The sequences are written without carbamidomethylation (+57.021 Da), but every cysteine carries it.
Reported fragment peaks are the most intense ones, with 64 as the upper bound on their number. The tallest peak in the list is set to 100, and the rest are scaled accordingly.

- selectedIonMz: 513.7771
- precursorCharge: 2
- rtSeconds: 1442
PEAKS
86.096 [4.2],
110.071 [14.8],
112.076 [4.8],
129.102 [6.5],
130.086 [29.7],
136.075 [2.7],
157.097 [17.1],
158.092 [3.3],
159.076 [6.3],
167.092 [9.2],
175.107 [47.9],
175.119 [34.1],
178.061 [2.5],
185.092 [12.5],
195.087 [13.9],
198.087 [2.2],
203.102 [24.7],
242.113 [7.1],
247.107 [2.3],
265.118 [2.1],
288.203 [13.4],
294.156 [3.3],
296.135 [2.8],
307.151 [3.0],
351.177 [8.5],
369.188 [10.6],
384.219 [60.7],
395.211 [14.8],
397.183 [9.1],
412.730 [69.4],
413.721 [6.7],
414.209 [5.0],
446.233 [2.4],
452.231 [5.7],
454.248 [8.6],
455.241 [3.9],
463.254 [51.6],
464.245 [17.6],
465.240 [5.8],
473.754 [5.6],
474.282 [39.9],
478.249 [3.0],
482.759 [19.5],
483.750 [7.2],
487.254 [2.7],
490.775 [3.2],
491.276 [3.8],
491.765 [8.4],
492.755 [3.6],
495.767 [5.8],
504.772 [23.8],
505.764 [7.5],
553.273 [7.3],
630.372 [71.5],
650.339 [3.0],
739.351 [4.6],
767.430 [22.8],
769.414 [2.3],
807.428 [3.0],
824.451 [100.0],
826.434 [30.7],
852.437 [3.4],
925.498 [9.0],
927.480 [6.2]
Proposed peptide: TTGHK[+27.9949]WLR
Estimated confidence: fairly confident
Runners-up: none in contention
Chemical formula: C46H71N15O12
Monoisotopic mass: 1025.5407 Da
Precursor error: -1.0 ppm
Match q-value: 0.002
Precursor neutral mass: 1025.540 Da
Ions assigned: 86.096 = immonium L/I, 110.071 = immonium H, 158.092 = y1-NH3, 159.076 = TG internal, 167.092 = GH-CO internal, 175.107 = a2, 175.119 = y1, 185.092 = b2-H2O, 195.087 = GH internal, 203.102 = b2, 242.113 = b3-H2O, 288.203 = y2, 294.156 = HK[+27.9949] internal, 296.135 = TGH internal, 351.177 = GHK[+27.9949] internal, 369.188 = a4, 384.219 = y5(2+), 397.183 = b4, 412.730 = y6(2+), 454.248 = y7-H2O(2+), 463.254 = y7(2+), 474.282 = y3, 504.772 = precursor-H2O(2+), 553.273 = b5, 630.372 = y4, 739.351 = b6, 767.430 = y5, 807.428 = y6-NH3, 824.451 = y6, 852.437 = b7, 925.498 = y7

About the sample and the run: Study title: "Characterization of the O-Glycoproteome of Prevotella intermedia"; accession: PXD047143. Organism of origin: Prevotella intermedia ATCC 25611 = DSM 20706. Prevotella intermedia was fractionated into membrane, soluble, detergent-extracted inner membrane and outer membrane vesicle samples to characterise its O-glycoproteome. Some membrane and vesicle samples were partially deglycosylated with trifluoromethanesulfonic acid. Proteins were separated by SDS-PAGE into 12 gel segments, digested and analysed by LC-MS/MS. The protease here was trypsin. The instrument was Orbitrap Fusion Lumos.